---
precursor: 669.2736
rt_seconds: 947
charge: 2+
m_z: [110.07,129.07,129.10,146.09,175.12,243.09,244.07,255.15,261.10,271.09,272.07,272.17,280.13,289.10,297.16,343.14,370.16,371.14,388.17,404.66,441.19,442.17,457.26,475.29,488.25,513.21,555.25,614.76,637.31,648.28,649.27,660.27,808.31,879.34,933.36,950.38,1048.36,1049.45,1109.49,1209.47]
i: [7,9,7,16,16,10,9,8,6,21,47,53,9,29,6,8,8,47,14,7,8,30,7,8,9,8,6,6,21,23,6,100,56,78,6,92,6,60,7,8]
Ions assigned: y1 175.12, y2 272.17, y4 488.25, y5 648.28, y6 808.31, y6++ 404.66, y7 879.34, y8 950.38, y9 1049.45, y10 1209.47, b2 289.10, b3 388.17, y2-NH3 255.15, b2-H2O 271.09, b2-NH3 272.07, b3-H2O 370.16, b3-NH3 371.14, b4-H2O 441.19, b4-NH3 442.17, b5-NH3 513.21, b9-H2O 1048.36, a2 261.10, p-H2O++ 660.27
Proposed peptide: QC[Carbamidomethyl]VAAC[Carbamidomethyl]C[Carbamidomethyl]SEPR
Chance of being right: 0.99
Next best: -
Calculated mass: 1336.5322 Da
Explained intensity: 83%
Cleavages seen: 9 of 10

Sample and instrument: Recorded for this sample: run type: standard. Spectra were acquired by HCD fragmentation. Origin: chemical peptide synthesis.